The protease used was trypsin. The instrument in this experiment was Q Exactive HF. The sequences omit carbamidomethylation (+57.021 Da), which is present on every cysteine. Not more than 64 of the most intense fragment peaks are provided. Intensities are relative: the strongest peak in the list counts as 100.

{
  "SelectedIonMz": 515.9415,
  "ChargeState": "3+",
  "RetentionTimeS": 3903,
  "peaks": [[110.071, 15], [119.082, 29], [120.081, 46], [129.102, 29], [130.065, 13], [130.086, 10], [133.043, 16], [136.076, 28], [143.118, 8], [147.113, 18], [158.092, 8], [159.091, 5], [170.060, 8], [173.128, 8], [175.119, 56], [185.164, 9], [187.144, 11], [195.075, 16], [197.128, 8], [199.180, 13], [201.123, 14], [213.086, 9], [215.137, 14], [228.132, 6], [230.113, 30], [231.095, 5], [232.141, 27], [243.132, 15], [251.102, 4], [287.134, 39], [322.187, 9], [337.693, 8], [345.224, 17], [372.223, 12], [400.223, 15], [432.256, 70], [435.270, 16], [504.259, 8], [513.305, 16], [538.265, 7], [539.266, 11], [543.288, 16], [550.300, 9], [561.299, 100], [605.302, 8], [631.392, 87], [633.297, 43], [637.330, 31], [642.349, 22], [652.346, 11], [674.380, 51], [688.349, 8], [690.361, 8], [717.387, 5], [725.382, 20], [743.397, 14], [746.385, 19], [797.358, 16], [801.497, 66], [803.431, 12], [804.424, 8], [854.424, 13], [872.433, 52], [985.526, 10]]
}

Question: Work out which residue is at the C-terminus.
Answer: Residue: arginine (R).

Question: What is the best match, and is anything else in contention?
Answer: KGDVLETEIESLGR [secure, 99%]

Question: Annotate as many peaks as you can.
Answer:
m/z 158.092: y1-NH3
m/z 175.119: y1
m/z 232.141: y2
m/z 337.693: y6^2
m/z 345.224: y3
m/z 372.223: a4
m/z 400.223: b4
m/z 432.256: y4
m/z 513.305: b5
m/z 543.288: y5-H2O
m/z 561.299: y5
m/z 642.349: b6
m/z 674.380: y6
m/z 725.382: b7-H2O
m/z 743.397: b7
m/z 803.431: y7
m/z 854.424: b8-H2O
m/z 872.433: b8
m/z 985.526: b9
Likely also present: ARFEELCSDLFR, 3+, precursor 514.92. Ions: y2 322.187, y3 435.270, b4 504.259, y4 550.300, b5 633.297, y5 637.330, b6 746.385, y6 797.358